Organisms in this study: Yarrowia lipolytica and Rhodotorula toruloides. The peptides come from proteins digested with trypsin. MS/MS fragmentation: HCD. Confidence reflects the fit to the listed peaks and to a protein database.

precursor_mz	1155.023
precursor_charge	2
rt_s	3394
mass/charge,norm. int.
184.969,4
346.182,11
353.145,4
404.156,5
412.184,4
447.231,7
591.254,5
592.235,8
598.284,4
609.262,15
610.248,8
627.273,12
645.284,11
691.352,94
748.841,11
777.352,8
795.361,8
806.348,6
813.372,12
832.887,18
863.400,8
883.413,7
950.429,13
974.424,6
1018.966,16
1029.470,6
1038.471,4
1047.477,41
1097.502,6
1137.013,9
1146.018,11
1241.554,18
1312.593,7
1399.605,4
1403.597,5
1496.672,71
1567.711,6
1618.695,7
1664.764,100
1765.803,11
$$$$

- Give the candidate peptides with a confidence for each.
  SQGPSSTPAPSASGFSGDPFTGGGR [very high]

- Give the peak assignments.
  346.182 y4; 353.145 b4-17; 447.231 y5; 627.273 b7-18; 645.284 b7; 691.352 y7; 748.841 y16^2; 795.361 b9-18; 813.372 b9; 832.887 y18^2; 863.400 y9; 883.413 y19^2; 950.429 y10; 1018.966 y22^2; 1038.471 y23-18^2; 1047.477 y23^2; 1097.502 y11; 1146.018 p-18^2; 1241.554 y13; 1312.593 y14; 1496.672 y16; 1567.711 y17; 1618.695 b18; 1664.764 y18; 1765.803 y19